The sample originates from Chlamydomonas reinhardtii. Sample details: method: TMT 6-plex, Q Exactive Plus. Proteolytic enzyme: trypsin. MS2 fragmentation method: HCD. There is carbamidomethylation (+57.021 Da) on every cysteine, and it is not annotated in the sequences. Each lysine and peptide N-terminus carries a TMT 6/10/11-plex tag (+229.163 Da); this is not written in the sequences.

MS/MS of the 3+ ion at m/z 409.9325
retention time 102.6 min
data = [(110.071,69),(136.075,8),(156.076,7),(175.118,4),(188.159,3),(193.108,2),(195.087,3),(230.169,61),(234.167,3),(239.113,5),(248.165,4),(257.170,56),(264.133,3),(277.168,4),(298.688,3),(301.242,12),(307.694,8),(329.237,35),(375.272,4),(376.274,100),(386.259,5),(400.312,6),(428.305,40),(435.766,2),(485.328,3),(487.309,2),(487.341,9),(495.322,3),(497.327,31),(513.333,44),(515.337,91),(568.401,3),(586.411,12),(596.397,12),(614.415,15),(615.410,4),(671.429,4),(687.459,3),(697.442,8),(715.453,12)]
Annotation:
  376.274 y1
  513.333 y2
  257.170 y2++
  307.694 y3++
  329.237 b1
  428.305 b2
  515.337 b3
  715.453 b5
  495.322 y2-H2O
  298.688 y3-H2O++
  497.327 b3-H2O
  596.397 b4-H2O
  697.442 b5-H2O
  301.242 a1
  400.312 a2
  487.341 a3
  687.459 a5
  239.113 internal TH
  110.071 immonium H
  230.169 whole tag
Possible sequences:
1) VVSVTHK [secure]
Precursor mass error: +0.3 ppm | Bonds covered: 6 of 6 | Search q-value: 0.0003